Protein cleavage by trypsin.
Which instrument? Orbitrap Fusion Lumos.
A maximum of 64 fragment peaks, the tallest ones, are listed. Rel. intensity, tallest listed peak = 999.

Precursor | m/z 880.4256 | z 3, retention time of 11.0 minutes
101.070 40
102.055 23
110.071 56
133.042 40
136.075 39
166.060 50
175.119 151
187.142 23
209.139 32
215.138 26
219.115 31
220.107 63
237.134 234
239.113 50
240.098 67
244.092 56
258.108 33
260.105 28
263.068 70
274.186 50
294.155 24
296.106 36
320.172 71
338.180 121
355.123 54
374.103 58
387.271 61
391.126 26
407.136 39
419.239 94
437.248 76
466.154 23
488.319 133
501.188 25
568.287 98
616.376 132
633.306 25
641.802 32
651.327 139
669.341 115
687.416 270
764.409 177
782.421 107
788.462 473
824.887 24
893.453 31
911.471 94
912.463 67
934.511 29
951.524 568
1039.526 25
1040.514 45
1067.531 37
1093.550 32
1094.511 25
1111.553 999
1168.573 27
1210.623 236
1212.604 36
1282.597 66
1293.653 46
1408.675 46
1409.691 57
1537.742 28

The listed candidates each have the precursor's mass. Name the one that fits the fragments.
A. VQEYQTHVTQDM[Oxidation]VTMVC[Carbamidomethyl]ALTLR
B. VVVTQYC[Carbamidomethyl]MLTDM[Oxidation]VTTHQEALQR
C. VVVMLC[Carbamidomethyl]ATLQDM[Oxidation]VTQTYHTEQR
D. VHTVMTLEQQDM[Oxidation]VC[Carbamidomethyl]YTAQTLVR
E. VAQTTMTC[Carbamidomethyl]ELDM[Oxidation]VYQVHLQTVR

D fits best.

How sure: 0.99
Marked peaks:
ion	m/z
y9	1111.553
y8	951.524
y7	788.462
y6	687.416
y10	1210.623
b2	237.134
b7-H2O	764.409
y1	175.119
b6-H2O	651.327
y4	488.319
y5	616.376
b3	338.180
b6	669.341
b7	782.421
b5	568.287
b8	911.471
b4-H2O	419.239
b4	437.248
b3-H2O	320.172
int DM[Oxidation]	263.068
int EQ-H2O	240.098
b11	1282.597
y3	387.271
imm H	110.071
int QD	244.092
y2	274.186
int HT	239.113
y11-CH4SO	1293.653
imm C(cam)	133.042
imm Q	101.070
imm Y	136.075
int EQ	258.108
y9-H2O	1093.550
b11 2+	641.802
a2	209.139
b8-H2O	893.453
int VC[Carbamidomethyl]	260.105
int TL	215.138
int QDM[Oxidation]	391.126
b9	1039.526
imm E	102.055
int TL-CO	187.142